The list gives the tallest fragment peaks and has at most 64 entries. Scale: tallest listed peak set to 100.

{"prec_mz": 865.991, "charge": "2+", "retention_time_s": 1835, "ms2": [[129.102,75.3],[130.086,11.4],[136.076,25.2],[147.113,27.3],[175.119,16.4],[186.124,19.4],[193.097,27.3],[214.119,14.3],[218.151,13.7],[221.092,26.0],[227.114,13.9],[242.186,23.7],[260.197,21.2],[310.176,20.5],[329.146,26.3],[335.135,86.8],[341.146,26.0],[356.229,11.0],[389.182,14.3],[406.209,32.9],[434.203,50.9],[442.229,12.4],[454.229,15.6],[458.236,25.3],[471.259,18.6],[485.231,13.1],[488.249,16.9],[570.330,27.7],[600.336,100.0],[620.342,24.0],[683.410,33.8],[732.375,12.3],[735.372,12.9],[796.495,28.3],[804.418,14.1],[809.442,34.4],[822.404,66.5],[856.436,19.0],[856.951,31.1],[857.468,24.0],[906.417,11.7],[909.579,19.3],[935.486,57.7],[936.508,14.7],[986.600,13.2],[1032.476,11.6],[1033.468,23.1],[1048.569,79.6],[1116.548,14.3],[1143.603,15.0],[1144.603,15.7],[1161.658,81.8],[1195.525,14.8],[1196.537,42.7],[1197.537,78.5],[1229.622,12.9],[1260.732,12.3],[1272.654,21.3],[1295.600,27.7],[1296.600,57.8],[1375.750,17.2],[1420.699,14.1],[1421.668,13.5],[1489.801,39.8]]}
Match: LKNDVILISDTGMIAK, 0.99
Elemental formula: C76H135N19O24S
Bond coverage: 12 of 15
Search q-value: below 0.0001
Source protein: Beta-Ala-His dipeptidase (Celly_1612, F0RA92)
Taxon: Cellulophaga lytica
Neutral mass: 1729.967 Da
Order taken from the database: T11-I14
Peak identities: y1 at 147.113, y2 at 218.151, y6 at 620.342, y7 at 735.372, y8 at 822.404, y9 at 935.486, y10 at 1048.569, y11 at 1161.658, y12 at 1260.732, y13 at 1375.750, y14 at 1489.801, y15^2 at 809.442, b2 at 242.186, b3 at 356.229, b4 at 471.259, b5 at 570.330, b6 at 683.410, b7 at 796.495, b8 at 909.579, y1-H2O at 129.102, y1-NH3 at 130.086, b4-NH3 at 454.229, parent-NH3^2 at 857.468, NDV internal at 329.146, NDVI internal at 442.229
Further peaks fit a co-eluting peptide: GYNVVYDDAMPQDLK/2 at m/z 864.41, with b2 at 221.092, y2 at 260.197, b3 at 335.135, b4 at 434.203, y5 at 600.336, y9 at 1032.476, y10 at 1195.525

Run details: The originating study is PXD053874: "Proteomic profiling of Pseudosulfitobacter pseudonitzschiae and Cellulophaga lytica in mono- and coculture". The study's record names Cellulophaga lytica and Pseudosulfitobacter pseudonitzschiae. Sample conditions: material: cells from agar colonies; medium: RMAR agar (1.2% agar). Digested with trypsin. The instrument was Orbitrap Exploris 480, and the fragmentation method was HCD.